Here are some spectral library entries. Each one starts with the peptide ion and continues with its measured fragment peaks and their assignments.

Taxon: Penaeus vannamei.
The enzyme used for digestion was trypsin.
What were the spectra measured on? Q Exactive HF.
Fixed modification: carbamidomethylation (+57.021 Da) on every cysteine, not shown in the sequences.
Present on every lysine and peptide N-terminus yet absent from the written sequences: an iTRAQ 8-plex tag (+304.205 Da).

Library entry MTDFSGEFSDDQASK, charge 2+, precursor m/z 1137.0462
110.0713,7
139.0860,13
141.0932,14
143.1007,30
143.1098,16
145.0986,50
145.1098,19
147.1097,12
149.1164,10
161.1105,13
163.1105,19
170.0993,6
175.1191,8
188.1095,12
188.1503,6
201.1816,100
203.1829,9
205.1889,8
219.1924,66
221.1931,9
223.2006,10
251.1439,9
253.0793,10
301.4151,6
302.1525,9
304.2260,6
305.2089,32 tag ion
320.1641,15
376.2462,6
408.2541,15 a1
434.1426,6
436.2501,67 b1
451.3146,52 y1
452.2156,6
519.2816,11 b2-H2O
537.2968,10 b2
538.3498,35 y2
566.3414,7
609.3839,18 y3
652.3247,77 b3
719.4287,8 y4-H2O
720.4186,14 y4-NH3
737.4374,20 y4
799.3925,17 b4
852.4664,14 y5
868.4091,7 b5-H2O
886.4197,13 b5
943.4365,8 b6
978.4497,7
1054.5182,6 y7
1072.4803,29 b7
1118.4885,18
1119.5111,19
1128.5300,7 precursor-NH3 2+
1201.5825,7 y8
1219.5592,10 b8
1220.5219,7
1387.6591,6 y10
1421.6012,9 b10
1536.6284,11 b11
1621.7365,7 y12
1664.7050,7 b12
1968.8623,13
2130.9797,6
Probability: 0.99

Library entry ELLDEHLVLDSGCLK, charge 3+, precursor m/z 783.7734
102.0549,7 immonium E
110.0713,85 immonium H
136.0754,18
141.0928,10
143.0988,12
145.0990,18
147.1095,9
156.0773,6
156.1021,6
157.0959,7
158.0806,7
158.1080,11
159.0902,9
159.1032,9
160.0871,8
160.1152,16
161.1095,7
163.1105,17
175.1188,13
201.1821,34
203.1831,15
205.1908,6
219.1922,35
221.1940,9
232.1397,7
253.0778,13
267.1078,10 int. EH
297.2036,14
303.1761,28
305.2078,17
323.2178,10
380.1916,6 int. EHL
404.2754,7
420.2367,7
434.2526,16 b1
451.3145,37 y1
452.3235,7
507.2799,31
515.2539,11
520.7736,8
521.2772,100 b6 2+
547.3384,9 b2
563.8235,7
564.4062,8 y2
577.8196,42 b7 2+
586.2928,7
627.3541,21 b8 2+
657.3336,14
660.4235,8 b3
734.4330,12
739.3507,6
741.4124,10 b10 2+
775.4481,27 b4
781.4505,9 y4
786.3726,13
868.4827,16 y5
899.4604,9
904.4888,52 b5
970.4901,8
983.5085,17 y6
1041.5447,10 b6
1096.5941,20 y7
1120.5001,7
1195.6566,11 y8
Probability: 0.99